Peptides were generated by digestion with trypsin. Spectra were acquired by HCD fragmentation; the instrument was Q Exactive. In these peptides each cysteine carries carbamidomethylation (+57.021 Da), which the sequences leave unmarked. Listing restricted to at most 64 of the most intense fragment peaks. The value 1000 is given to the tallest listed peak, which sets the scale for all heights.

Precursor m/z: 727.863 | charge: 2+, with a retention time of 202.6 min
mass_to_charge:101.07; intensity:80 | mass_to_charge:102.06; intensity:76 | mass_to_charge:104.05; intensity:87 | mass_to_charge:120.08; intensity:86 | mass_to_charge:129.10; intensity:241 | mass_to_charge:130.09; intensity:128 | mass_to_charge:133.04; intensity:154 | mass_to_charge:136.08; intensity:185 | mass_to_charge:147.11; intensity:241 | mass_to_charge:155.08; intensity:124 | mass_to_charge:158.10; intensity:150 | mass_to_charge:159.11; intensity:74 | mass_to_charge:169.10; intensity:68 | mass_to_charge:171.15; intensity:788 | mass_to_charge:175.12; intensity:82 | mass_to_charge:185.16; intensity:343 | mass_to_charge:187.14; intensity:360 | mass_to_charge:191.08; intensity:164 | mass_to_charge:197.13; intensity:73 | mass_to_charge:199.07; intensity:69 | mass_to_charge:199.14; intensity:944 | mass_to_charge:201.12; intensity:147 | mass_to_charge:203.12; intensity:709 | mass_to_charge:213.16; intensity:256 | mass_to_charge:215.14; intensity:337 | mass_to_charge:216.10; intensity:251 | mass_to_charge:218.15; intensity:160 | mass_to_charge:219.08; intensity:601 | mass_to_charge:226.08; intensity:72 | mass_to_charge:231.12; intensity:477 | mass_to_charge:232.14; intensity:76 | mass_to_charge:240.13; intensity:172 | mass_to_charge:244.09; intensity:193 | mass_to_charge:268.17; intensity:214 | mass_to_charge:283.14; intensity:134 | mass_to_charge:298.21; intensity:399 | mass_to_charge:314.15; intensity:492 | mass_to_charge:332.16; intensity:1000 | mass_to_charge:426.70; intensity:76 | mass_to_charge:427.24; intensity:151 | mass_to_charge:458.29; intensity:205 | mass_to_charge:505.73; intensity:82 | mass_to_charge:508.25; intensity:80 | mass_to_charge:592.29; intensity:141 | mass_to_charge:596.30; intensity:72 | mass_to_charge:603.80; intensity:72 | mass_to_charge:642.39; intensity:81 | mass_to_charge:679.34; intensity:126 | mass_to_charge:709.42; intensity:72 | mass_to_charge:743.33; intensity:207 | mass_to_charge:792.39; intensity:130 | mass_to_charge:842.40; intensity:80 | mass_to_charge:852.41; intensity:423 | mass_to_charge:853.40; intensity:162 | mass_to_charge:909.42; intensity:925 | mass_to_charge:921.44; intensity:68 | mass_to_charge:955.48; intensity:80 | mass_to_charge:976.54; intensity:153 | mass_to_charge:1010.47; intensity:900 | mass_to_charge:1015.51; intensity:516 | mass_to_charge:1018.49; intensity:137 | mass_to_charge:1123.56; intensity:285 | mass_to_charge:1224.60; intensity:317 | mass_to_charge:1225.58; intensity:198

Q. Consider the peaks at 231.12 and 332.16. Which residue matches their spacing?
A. The match is threonine (T): gap 101.04, residue mass 101.05.

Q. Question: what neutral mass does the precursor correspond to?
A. Using (m/z − 1.00728) × 2, the mass is 1453.711 Da.

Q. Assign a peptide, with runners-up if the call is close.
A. MVTLTGPYSCIGR
Estimated probability: 0.99

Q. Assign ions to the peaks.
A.
175.12 → y1
232.14 → y2
592.29 → y5
852.41 → y7
426.70 → y7^2
909.42 → y8
1010.47 → y9
505.73 → y9^2
1123.56 → y10
1224.60 → y11
231.12 → b2
332.16 → b3
603.80 → y11-H2O^2
314.15 → b3-H2O
427.24 → b4-H2O
203.12 → a2
155.08 → GP internal
187.14 → TL-CO internal
197.13 → TL-H2O internal
201.12 → VT internal
215.14 → TL internal
104.05 → Imm-M
133.04 → Imm-C(cam)
136.08 → Imm-Y

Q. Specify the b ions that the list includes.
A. b2 and b3.

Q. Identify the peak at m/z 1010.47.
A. The peak at m/z 1010.47 comes from y9, that is, the last 9 residues (TGPYSCIGR), charge 1+.

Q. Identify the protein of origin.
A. Superoxide dismutase [Cu-Zn] (TRIADDRAFT_38351, B3S9R7, Trichoplax adhaerens), residues 103 to 115.

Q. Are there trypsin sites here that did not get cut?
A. Zero.